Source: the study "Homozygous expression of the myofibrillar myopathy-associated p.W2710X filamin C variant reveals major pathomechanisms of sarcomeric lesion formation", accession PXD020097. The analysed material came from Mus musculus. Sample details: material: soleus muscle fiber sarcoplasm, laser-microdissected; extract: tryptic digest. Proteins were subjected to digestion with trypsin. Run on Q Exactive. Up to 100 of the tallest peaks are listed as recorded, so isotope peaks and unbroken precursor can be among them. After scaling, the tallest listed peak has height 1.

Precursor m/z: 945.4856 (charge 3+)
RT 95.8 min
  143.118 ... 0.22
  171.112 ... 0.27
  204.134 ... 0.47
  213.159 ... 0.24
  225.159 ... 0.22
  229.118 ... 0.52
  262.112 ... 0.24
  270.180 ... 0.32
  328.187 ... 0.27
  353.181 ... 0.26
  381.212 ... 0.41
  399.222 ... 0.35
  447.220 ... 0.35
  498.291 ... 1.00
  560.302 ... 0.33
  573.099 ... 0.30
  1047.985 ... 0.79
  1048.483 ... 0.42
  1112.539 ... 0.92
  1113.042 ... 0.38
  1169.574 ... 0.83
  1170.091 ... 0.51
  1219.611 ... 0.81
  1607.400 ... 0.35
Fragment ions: [(143.12, "a2"), (171.11, "b2"), (204.13, "y2"), (213.16, "int. LV"), (229.12, "int. VE"), (270.18, "b3"), (328.19, "int. VEV"), (381.21, "b4-H2O"), (399.22, "b4"), (447.22, "y4"), (498.29, "b5"), (560.30, "y5"), (1112.54, "y20²⁺"), (1113.04, "y20²⁺ 13C")]
Rank 1: GLVEVIIQQLSEDDKGSYTAQLQDGK
Conf.: strong
PTMs: none | Molecular formula: C122H200N32O45 | Bond coverage: 8 of 25 | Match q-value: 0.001 | Protein: Myomesin-3 (Myom3, A2ABU4) | Protein positions: 1063-1088